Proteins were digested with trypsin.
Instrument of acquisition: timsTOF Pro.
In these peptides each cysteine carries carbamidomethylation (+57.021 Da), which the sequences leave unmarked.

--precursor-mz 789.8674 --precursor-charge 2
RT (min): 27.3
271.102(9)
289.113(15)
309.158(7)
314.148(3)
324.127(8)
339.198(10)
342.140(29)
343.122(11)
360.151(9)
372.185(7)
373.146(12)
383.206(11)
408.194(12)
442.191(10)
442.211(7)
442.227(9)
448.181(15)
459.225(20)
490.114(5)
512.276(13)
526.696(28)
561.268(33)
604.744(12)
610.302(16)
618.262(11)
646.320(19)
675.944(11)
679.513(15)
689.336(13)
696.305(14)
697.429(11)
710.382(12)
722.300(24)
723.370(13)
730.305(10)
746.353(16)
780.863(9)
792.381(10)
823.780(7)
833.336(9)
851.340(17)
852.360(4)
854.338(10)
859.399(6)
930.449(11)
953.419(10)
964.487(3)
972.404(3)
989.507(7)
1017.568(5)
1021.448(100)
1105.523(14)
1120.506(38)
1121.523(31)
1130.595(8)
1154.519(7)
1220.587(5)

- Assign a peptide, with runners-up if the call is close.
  {"SNSAVVGIECHYSR": 0.99}

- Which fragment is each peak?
  271.10 is b3-H2O | 289.11 is b3 | 342.14 is b4-H2O | 343.12 is b4-NH3 | 360.15 is b4 | 372.19 is internal NSAV | 408.19 is y3-NH3 | 442.19 is b5-NH3 | 459.23 is b5 | 610.30 is y10 2+ | 689.34 is y12 2+ | 710.38 is b8-H2O | 722.30 is y5 | 746.35 is y13 2+ | 780.86 is prec-H2O 2+ | 833.34 is y6-H2O | 851.34 is y6 | 1021.45 is y8 | 1120.51 is y9 | 1154.52 is b11

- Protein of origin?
  Zona pellucida sperm-binding protein 3 (LOC109103877, A0A9Q9WCL5, Cyprinus carpio), residues 163 to 176; it is shared, with other genes numbering 3.